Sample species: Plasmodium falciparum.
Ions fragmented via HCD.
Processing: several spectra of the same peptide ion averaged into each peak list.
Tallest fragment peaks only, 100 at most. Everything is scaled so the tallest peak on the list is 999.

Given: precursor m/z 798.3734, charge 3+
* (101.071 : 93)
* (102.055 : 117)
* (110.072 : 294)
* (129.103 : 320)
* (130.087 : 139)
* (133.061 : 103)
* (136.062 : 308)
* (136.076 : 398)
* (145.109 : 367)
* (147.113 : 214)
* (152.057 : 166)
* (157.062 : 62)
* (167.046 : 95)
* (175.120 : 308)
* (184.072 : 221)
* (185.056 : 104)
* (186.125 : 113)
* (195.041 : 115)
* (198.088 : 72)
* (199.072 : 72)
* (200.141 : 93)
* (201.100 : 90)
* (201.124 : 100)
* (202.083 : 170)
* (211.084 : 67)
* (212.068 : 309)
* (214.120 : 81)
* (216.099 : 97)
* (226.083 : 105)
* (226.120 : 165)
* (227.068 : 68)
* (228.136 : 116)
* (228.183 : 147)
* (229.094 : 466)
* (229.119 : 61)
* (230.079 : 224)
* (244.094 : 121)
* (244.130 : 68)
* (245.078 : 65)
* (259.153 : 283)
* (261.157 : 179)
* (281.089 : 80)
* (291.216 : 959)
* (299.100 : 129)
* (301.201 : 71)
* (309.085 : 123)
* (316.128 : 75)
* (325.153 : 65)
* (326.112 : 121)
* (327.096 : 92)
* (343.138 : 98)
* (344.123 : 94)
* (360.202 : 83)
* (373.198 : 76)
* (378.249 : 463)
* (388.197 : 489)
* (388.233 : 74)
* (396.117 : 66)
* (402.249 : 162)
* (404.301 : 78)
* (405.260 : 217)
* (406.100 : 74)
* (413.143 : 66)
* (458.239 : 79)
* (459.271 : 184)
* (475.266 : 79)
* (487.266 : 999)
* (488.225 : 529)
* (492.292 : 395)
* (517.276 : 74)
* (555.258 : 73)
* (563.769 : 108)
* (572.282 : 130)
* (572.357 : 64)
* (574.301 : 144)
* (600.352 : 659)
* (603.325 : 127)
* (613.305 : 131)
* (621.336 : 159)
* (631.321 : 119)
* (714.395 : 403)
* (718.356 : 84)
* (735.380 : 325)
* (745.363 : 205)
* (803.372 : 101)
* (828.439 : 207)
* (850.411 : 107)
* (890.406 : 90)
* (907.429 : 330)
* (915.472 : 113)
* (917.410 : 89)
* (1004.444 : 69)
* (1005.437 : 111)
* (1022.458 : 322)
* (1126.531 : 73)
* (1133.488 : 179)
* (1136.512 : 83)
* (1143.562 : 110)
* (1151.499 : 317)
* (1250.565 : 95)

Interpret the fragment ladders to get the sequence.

Precursor (3+) at m/z 798.3734: neutral mass 2392.098 Da.

y ladder, read from the C-terminal end, beginning with water plus a proton (19.018):
y1 291.216: +272.198 = K(+144.10)
y2 378.249: +87.033 = S
y3 492.292: +114.043 = N
y4 621.336: +129.044 = E
y5 735.380: +114.044 = N
y6 850.411: +115.031 = D
y7 907.429: +57.018 = G
y8 1022.458: +115.029 = D
y9 1151.499: +129.041 = E
y10 1250.565: +99.066 = V
Gap from the last y ion to MH+: 1142.54 = a gap that this step does not resolve

In the b series, reading runs from the N-terminus and begins at a proton (1.007):
b1 259.153: +258.146 = N with the terminal +144.10
b2 388.197: +129.044 = E
b3 487.266: +99.069 = V
b4 600.352: +113.086 = L/I
b5 714.395: +114.043 = N
b6 828.439: +114.044 = N
b7 915.472: +87.033 = S
b9 1143.562: +228.090 = a mass that would fit M + P, or N + N

Result: [+144.1021]-NEVLNNS[gap 228.090]VEDGDNENSK[+144.1021], incomplete where a mass is shown. L is written for L/I.

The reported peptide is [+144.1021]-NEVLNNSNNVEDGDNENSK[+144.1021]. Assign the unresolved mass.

NN weighs 228.086, for the gap of 228.090.
Total: 2392.098 Da calculated, 2392.098 Da from the precursor.

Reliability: near certain, 99%
Fragment matches: y1 (291.216); y2 (378.249); y3 (492.292); y4 (621.336); y5 (735.380); y6 (850.411); y7 (907.429); y8 (1022.458); y9 (1151.499); y10 (1250.565); b1 (259.153); b2 (388.197); b3 (487.266); b4 (600.352); b5 (714.395); b6 (828.439); b7 (915.472); b9 (1143.562); y3-NH3 (475.266); y4-H2O (603.325); y5-NH3 (718.356); y7-NH3 (890.406); y8-H2O (1004.444); y8-NH3 (1005.437); y9-H2O (1133.488); b9-NH3 (1126.531); a2 (360.202); a3 (459.271); a4 (572.357); internal NS-H2O (184.072); internal NV-CO (186.125); internal LN-CO (200.141); internal NN-CO (201.100); internal EV-CO (201.124); internal NS (202.083); internal NV (214.120); internal NE-CO (216.099); internal NE-H2O (226.083); internal ED-H2O (227.068); internal LN (228.136); internal NN (229.094); internal EV (229.119); internal DN (230.079); internal NE (244.094); internal ED (245.078); internal NNS (316.128); imm E (102.055); cleaved tag (145.109)